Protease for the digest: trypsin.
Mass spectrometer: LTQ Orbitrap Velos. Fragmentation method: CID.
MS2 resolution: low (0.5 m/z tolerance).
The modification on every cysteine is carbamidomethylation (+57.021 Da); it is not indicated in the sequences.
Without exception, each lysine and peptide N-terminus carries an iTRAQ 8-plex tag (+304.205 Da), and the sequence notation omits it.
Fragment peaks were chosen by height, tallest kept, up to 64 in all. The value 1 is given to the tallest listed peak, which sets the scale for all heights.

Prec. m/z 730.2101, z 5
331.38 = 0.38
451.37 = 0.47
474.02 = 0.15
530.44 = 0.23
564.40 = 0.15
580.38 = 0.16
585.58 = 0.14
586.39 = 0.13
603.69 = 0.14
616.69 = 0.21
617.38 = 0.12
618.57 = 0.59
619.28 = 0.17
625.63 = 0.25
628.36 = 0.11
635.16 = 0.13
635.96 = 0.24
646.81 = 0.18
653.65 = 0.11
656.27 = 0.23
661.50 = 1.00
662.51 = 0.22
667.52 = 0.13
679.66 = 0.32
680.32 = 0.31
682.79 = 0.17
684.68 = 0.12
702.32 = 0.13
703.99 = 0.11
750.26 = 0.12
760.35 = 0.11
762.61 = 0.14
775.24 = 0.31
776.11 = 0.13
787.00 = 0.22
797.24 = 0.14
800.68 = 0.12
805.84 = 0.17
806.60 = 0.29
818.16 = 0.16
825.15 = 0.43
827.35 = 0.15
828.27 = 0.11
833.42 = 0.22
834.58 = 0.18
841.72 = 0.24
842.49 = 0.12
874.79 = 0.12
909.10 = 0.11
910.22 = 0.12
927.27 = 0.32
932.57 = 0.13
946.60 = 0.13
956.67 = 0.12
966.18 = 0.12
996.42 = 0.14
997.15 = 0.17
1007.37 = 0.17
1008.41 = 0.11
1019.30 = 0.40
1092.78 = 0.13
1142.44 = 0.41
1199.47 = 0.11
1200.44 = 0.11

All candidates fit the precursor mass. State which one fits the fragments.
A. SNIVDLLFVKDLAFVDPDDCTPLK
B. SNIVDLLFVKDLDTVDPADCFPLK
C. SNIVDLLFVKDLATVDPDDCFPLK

Option A, SNIVDLLFVKDLAFVDPDDCTPLK. Series b and y, matched ions: 17 for A, 9 for B and 11 for C.

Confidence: high, 99%
Annotated peaks: 331.38 (y3(2+)), 451.37 (y1), 564.40 (y2), 619.28 (b3), 661.50 (y3), 662.51 (y3 M+1), 762.61 (y4), 833.42 (b5), 841.72 (y12(2+)), 927.27 (b11(2+)), 946.60 (b6), 1019.30 (b13(2+)), 1092.78 (b14(2+)), 1142.44 (b15(2+))